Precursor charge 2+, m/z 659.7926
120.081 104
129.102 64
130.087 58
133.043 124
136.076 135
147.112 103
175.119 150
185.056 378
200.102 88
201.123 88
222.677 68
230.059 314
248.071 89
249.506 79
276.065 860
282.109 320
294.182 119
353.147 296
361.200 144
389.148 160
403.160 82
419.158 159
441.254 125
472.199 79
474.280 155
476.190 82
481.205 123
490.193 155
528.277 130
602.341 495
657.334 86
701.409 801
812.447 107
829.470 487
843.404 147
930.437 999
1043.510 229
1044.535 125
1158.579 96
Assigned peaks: 120.081: imm. F | 129.102: y1-H2O | 130.087: y1-NH3 | 133.043: a1 | 147.112: y1 | 201.123: internal IS | 248.071: a2 | 276.065: b2 | 294.182: y2 | 389.148: b3 | 403.160: internal SWE | 441.254: y3 | 476.190: b4 | 490.193: internal SWES | 528.277: y4 | 657.334: y5 | 843.404: y6 | 930.437: y7 | 1043.510: y8
Call: C(+57.02)DISWESFFK (confident)
Mods: carbamidomethylation on C1
Chemical formula: C61H83N13O18S
Precursor error: +0.5 ppm
Intensity explained: 45%
Bond coverage: 8 of 9
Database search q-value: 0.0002
From protein: Uncharacterized protein LOC113505076 (LOC113505076, A0A7E5WT99)
Protein's organism: Trichoplusia ni

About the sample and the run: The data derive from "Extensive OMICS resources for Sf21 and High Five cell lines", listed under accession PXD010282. The study covers Spodoptera frugiperda and Trichoplusia ni. Sample conditions: strain: High Five; material: cells; extract: tryptic peptides, high pH reversed-phase prefractionated; method: MaxQuant Andromeda peak list, HCD FTMS. The proteins were cleaved with trypsin. Processing: isotope clusters collapsed and converted to charge 1; other peaks left as measured.